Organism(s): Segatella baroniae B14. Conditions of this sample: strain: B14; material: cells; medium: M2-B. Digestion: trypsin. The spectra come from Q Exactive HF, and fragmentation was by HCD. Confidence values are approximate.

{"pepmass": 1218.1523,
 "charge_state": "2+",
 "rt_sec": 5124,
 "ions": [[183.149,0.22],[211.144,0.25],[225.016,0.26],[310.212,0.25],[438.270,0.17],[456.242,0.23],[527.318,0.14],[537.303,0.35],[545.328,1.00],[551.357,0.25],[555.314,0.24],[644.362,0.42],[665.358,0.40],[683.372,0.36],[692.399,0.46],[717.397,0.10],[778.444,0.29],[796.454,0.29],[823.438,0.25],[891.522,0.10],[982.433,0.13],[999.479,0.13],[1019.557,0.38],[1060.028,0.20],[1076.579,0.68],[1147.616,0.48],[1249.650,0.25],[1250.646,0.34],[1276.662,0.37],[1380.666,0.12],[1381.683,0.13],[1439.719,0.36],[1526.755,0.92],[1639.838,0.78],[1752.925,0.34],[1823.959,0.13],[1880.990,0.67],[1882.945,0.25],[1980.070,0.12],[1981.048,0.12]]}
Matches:
#1 SGTPLVGAIISYEAGPVMFPTVTK | 99%
Formula: C112H179N25O33S
Calculated mass: 2434.2818 Da
Mass error: +3.4 ppm
Matched intensity: 80%
Protein: Cephalosporin-C deacetylase (PBR_0355, D8DY06)
Position in protein: 28-51
Organism: Segatella baroniae
Precursor neutral mass: 2434.290 Da
Residues whose order the peaks leave open: S1-L5, P16-V17, P20-K24
Fragment assignments:
int. PL-CO 183.149
int. PL 211.144
int. PLV 310.212
int. PLVGA 438.270
b5 456.242
y5-H2O 527.318
b6-H2O 537.303
y5 545.328
int. PLVGAI 551.357
b6 555.314
b8-H2O 665.358
b8 683.372
y6 692.399
b9-H2O 778.444
b9 796.454
y7 823.438
b10-H2O 891.522
y9 1019.557
y10 1076.579
y11 1147.616
y12 1276.662
y13 1439.719
y14 1526.755
y15 1639.838
y16 1752.925
y17 1823.959
y18 1880.990